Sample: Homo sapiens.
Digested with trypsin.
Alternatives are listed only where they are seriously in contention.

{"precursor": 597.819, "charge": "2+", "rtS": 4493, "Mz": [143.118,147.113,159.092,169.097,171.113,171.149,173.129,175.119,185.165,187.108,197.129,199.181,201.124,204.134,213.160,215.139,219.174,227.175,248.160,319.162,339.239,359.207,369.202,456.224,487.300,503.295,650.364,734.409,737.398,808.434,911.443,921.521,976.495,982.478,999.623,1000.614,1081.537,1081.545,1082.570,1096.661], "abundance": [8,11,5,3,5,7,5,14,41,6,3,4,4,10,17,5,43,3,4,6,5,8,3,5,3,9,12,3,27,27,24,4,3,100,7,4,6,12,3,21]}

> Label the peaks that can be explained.
175.119  y1 +R
359.207  y3 +PS
487.300  y4 +K
650.364  y5 +Y
737.398  y6 +S
369.202  y6++
808.434  y7 +A
911.443  y8 +C
456.224  y8++
982.478  y9 +A
1081.545  y10 +V
213.160  b2 +IV
185.165  a2
143.118  VA-CO internal
171.113  VA internal

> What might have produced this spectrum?
IVACASYKPSR (99%)